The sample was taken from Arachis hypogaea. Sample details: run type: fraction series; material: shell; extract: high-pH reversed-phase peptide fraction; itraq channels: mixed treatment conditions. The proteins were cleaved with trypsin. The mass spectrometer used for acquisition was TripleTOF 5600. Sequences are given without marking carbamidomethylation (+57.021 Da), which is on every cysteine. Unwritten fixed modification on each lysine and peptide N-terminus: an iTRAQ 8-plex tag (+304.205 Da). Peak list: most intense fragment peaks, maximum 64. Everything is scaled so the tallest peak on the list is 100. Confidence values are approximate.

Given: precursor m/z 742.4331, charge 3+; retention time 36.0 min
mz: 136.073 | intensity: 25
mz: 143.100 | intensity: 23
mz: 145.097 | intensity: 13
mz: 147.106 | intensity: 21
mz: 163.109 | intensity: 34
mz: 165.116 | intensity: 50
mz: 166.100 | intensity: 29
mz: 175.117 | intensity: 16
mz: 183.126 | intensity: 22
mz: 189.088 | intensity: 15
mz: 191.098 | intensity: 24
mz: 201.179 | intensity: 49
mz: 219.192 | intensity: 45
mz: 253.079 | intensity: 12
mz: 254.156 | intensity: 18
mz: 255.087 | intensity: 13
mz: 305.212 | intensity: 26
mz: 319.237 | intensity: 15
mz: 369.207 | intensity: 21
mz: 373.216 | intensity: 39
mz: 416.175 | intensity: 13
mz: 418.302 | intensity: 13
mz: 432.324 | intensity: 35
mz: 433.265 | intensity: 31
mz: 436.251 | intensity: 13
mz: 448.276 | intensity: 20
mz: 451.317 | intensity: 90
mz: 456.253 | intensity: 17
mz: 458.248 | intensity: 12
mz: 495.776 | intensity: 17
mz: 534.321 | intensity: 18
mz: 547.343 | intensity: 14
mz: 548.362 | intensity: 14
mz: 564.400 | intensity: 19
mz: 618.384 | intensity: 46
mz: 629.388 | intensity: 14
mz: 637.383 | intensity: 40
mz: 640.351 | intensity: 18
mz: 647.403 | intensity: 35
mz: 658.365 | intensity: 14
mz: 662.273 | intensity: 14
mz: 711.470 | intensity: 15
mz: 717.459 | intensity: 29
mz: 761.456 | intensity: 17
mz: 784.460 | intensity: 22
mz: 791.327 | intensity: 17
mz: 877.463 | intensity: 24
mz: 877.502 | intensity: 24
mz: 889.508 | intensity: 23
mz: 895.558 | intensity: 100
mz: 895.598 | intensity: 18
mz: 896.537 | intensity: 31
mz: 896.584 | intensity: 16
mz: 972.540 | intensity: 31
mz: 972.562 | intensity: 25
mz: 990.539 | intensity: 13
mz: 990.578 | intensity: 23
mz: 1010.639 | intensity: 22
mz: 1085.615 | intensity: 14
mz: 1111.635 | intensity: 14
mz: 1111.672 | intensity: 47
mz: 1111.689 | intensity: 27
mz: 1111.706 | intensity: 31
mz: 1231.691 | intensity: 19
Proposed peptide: QTLNQTLQVPSFLK (confidence 99%)
Molecular formula: C87[13C]14H169N25[15N]2O28; Theoretical neutral mass: 2224.3041 Da; Mass error: -11.9 ppm; Share of listed intensity explained: 33%; Residues whose order the peaks leave open: L7-Q8, P10-S11
Marked peaks: intact tag at 305.21, b1+ at 433.27, y5++ at 448.28, y1+ at 451.32, b2+ at 534.32, y2+ at 564.40, y8++ at 618.38, b3-H2O+ at 629.39, b3+ at 647.40, y3+ at 711.47, b4+ at 761.46, b5+ at 889.51, y5+ at 895.56, b6-H2O+ at 972.54, b6+ at 990.54, b7-H2O+ at 1085.62, b8+ at 1231.69